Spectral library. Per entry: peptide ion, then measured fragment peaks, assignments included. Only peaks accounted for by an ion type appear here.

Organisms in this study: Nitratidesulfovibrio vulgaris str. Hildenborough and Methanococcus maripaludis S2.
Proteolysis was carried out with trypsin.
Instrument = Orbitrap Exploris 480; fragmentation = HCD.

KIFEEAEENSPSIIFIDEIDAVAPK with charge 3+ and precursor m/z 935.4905
120.0814 269 Imm-F
129.1028 336 y1-H2O
147.1133 135 y1
167.0821 116 internal SP-H2O
185.0930 134 internal SP
226.1565 70 y2-H2O
233.1661 255 internal IF-CO
244.1667 611 y2
261.1609 193 internal IF
298.1791 113 y3-NH3
315.2043 779 y3
358.1638 89 internal IDE
376.1877 75 internal FID
389.2589 74 b3
411.2603 81 internal PSII
414.2723 98 y4
485.3119 197 y5
505.2291 85 internal FIDE
518.2963 70 b4
580.2709 93 b10-H2O²⁺
589.2733 229 b10²⁺
600.3376 283 y6
647.3418 125 b5
672.3115 326 b12-H2O²⁺
681.3177 189 b12²⁺
713.4240 245 y7
718.3806 157 b6
728.8533 272 b13-H2O²⁺
737.8624 112 b13²⁺
785.8964 78 b14-NH3²⁺
794.4023 138 b14²⁺
842.4687 254 y8
847.4227 196 b7
867.9335 80 b15²⁺
957.4941 999 y9
976.4692 216 b8
1070.5789 785 y10
1090.5104 170 b9
1159.5388 129 b10-H2O
1177.5416 594 b10
1217.6487 968 y11
1330.7349 354 y12
1343.6195 320 b12-H2O
1361.6309 219 b12
1456.7147 86 b13-H2O
1474.7173 270 b13
1587.7963 146 b14
Chance of being right: 99%

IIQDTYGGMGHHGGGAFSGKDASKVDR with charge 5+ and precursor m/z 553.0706
101.0715 93 Imm-Q
110.0719 143 Imm-H
120.0812 91 Imm-F
136.0762 562 Imm-Y
175.1199 147 y1
199.1813 500 a2
227.1761 141 b2
242.1518 56 internal IQ
244.0922 62 internal QD
345.1446 54 internal QDT
530.2714 84 y16³⁺
531.7841 106 y10²⁺
571.3121 59 b5
575.9525 70 y17³⁺
594.9594 105 y18³⁺
604.3456 92 y5
638.6379 74 y19³⁺
657.6494 229 y20³⁺
675.3857 152 y6
676.6574 999 y21³⁺
726.3691 247 y15²⁺
731.0116 316 y22³⁺
764.6978 137 y23³⁺
773.3958 83 b7-H2O
790.4075 171 y7
794.8970 188 y16²⁺
803.0417 125 y24³⁺
Chance of being right: 99%

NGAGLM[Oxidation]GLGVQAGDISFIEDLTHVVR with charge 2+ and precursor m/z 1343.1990
175.1201 335 y1
274.1886 188 y2
300.1319 106 b4
373.2553 187 y3
396.1926 78 b5-NH3
413.2151 79 b5
510.3160 257 y4
543.2238 174 b6-NH3
600.2476 142 b7-NH3
611.3695 229 y5
702.3640 100 a8
712.3495 118 b8-H2O
713.3319 141 b8-NH3
724.4500 353 y6
730.3499 145 b8
769.3696 99 b9-H2O
770.3598 99 b9-NH3
822.4424 90 y7-NH3
839.4797 231 y7
868.4366 82 b10-H2O
869.4288 124 b10-NH3
886.4507 157 b10
968.5177 297 y8
1014.5045 80 b11
1015.5065 88 b11 iso1
1063.5648 93 y20²⁺
1064.0643 134 y20²⁺ iso1
1081.6083 198 y9
1085.5435 89 b12
1137.1031 118 y21²⁺
1222.1456 98 y23²⁺
1222.6421 187 y23²⁺ iso1
1228.6614 160 y10
1257.6460 134 y24²⁺
1311.1963 429 precursor-CH4SO²⁺
1311.6963 999 precursor-CH4SO²⁺ iso1
1315.7034 375 y11
1334.1952 90 precursor-H2O²⁺
1334.6897 513 precursor-NH3²⁺
1428.7980 274 y12
1543.8236 95 y13
1600.8480 304 y14
1671.8925 260 y15
1782.9279 103 y16-NH3
1799.9572 207 y16
1898.9863 84 y17
1956.0281 191 y18
Chance of being right: 99%

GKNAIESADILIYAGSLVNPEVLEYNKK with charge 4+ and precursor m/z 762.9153
129.1026 397 y1-H2O
136.0759 533 Imm-Y
147.1130 100 y1
186.1245 104 b2
201.1243 78 internal SL
207.1140 129 internal YA-CO
235.1081 107 internal YA
240.1351 184 internal GSL-H2O
249.1602 126 internal IY-CO
258.1454 108 internal GSL
277.1559 75 internal IY
357.2165 107 internal GSLV
443.7186 86 b9²⁺
484.2886 108 b5
500.2641 173 b10²⁺
552.3127 130 y4
556.8033 144 b11²⁺
560.3069 204 y9²⁺
613.3396 141 b6
617.3292 195 y10²⁺
666.8625 208 y11²⁺
681.3614 128 y5
723.4047 124 y12²⁺
758.6501 95 precursor-NH3⁴⁺
766.9249 133 y13²⁺
794.4456 224 y6
795.4344 751 y14²⁺
822.4370 110 y15-NH3²⁺
830.9518 488 y15²⁺
886.4299 474 b9
893.5157 110 y7
912.4858 592 y16²⁺
969.0247 158 y17²⁺
999.5143 608 b10
1102.5765 75 y9-NH3
1112.5988 634 b11
1119.6072 999 y9
1216.6277 73 y10-NH3
1225.6826 191 b12
1233.6498 643 y10
1332.7161 225 y11
Chance of being right: 99%

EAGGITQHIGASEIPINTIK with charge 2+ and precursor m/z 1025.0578
110.0718 46 Imm-H
129.1026 130 y1-H2O
130.0863 45 y1-NH3
147.1132 103 y1
183.1496 58 internal IP-CO
211.1439 49 internal IP
260.1976 103 y2
315.1301 66 b4
325.1876 118 internal PIN
361.2459 123 y3
400.2201 68 a5
426.2351 151 internal PINT
428.2162 64 b5
475.2887 228 y4
511.2474 75 b6-H2O
529.2639 52 b6
539.3203 51 internal PINTI
626.3051 50 b13²⁺
639.3096 59 b7-H2O
657.3212 68 b7
668.4045 67 y6-NH3
685.4260 999 y6
696.9003 87 y13²⁺
731.3676 46 b15²⁺
766.3840 127 a8
776.3727 115 b8-H2O
794.3807 387 b8
798.5151 109 y7
811.4528 114 y15²⁺
879.4676 107 a9
886.4625 82 b18-H2O²⁺
889.4587 103 b9-H2O
895.4623 63 b18²⁺
907.4664 376 b9
925.0142 105 y18²⁺
960.5451 50 y19²⁺
964.4879 79 b10
1007.5372 141 a11
1014.5821 128 y9
1016.0511 572 precursor-H2O²⁺
1016.5505 825 precursor-NH3²⁺
1017.5039 110 b11-H2O
1035.5282 138 b11
1085.6267 81 y10
1122.5488 46 b12
1142.6444 652 y11
1233.5874 98 b13-H2O
1251.6049 192 b13
1255.7296 247 y12
1336.6859 62 a14
1346.6764 142 b14-H2O
1364.6848 589 b14
1392.7921 217 y13
1574.8243 58 b16
1621.9033 47 y15
Chance of being right: 99%

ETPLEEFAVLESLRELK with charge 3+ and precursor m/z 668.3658
102.0554 58 a1
120.0813 122 Imm-F
129.1028 103 y1-H2O
130.0868 52 y1-NH3
147.1134 113 y1
183.1500 480 internal PL-CO
203.1034 281 a2
211.1451 234 internal PL
213.0878 167 b2-H2O
231.0984 157 b2
243.1352 49 internal LE
259.0926 52 internal EE
260.1981 136 y2
310.1412 111 b3-H2O
340.1879 191 internal PLE
348.1573 44 internal EFA
388.1510 45 internal EEF-H2O
406.1617 43 internal EEF
423.2244 48 b4-H2O
469.2317 151 internal PLEE
477.1989 56 internal EEFA
494.2993 82 y8²⁺
543.8330 52 y9²⁺
545.3458 58 y4
579.3525 93 y10²⁺
591.6675 999 y15³⁺
616.3011 91 internal PLEEF
652.8855 194 y11²⁺
658.4247 45 y5
687.3375 194 internal PLEEFA
708.4052 41 y12-H2O²⁺
717.4066 285 y12²⁺
745.4606 236 y6
772.9240 100 y13-H2O²⁺
781.9290 824 y13²⁺
838.4718 460 y14²⁺
874.5042 339 y7
886.9993 647 y15²⁺
987.5870 431 y8
1086.6582 178 y9
1157.6953 164 y10
1433.7944 47 y12
Chance of being right: 99%